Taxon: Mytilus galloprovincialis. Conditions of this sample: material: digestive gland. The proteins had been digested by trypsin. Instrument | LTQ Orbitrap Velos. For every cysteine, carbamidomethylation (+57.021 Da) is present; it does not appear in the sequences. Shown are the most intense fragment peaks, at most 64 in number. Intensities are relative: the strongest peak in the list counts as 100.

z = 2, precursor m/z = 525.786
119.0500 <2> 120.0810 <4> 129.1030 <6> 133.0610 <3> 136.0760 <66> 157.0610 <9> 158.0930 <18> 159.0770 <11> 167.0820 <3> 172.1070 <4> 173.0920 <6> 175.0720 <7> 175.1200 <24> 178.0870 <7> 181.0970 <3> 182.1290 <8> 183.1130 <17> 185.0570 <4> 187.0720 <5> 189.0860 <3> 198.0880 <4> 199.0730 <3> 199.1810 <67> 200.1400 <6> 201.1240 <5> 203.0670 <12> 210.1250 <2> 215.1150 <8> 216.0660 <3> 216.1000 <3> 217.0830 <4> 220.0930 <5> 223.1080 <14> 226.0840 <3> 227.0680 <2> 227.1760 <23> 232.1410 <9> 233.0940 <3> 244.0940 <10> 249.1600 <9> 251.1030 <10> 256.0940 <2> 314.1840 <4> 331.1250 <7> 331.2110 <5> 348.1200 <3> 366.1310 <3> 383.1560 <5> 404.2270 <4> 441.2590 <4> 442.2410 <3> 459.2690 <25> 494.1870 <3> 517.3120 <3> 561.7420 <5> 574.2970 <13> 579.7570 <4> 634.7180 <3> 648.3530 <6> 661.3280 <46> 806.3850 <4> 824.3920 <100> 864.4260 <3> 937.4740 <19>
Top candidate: ILYSDQVGR - almost certain
Formula: C46H75N13O15
Monoisotopic mass: 1049.5506 Da
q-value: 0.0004
Neutral mass: 1049.557 Da
Fragment ions: 175.1200 (y1); 232.1410 (y2); 331.2110 (y3); 459.2690 (y4); 574.2970 (y5); 661.3280 (y6); 824.3920 (y7); 937.4740 (y8); 227.1760 (b2); 158.0930 (y1-NH3); 215.1150 (y2-NH3); 314.1840 (y3-NH3); 441.2590 (y4-H2O); 442.2410 (y4-NH3); 806.3850 (y7-H2O); 199.1810 (a2); 175.0720 (internal SD-CO); 185.0570 (internal SD-H2O); 203.0670 (internal SD); 216.1000 (internal DQ-CO); 223.1080 (internal YS-CO); 233.0940 (internal YS-H2O); 244.0940 (internal DQ); 251.1030 (internal YS); 331.1250 (internal SDQ); 348.1200 (internal YSD-H2O); 366.1310 (internal YSD); 494.1870 (internal YSDQ); 136.0760 (immonium Y)